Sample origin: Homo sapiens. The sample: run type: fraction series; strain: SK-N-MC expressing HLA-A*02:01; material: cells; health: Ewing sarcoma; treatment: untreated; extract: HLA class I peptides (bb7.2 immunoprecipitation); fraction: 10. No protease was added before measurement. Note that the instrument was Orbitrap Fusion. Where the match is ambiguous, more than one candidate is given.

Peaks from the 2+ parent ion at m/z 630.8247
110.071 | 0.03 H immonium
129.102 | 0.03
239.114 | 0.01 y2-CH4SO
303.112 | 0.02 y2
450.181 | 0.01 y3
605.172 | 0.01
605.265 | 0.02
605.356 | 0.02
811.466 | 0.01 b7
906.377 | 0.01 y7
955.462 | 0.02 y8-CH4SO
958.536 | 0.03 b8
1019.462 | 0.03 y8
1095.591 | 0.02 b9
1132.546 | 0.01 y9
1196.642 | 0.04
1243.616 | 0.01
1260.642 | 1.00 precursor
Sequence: KLLNDNIFHM(+15.99), highly likely, 90%
Modifications: oxidation on M10
Calculated monoisotopic mass: 1259.6332 Da
Precursor error: +1.3 ppm
Explained intensity: 90%
Bond coverage: 6 of 9
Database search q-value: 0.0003
From protein: Retinoblastoma-associated protein (RB1, P06400)
Neutral mass: 1259.635 Da
Order taken from the database: N4-I7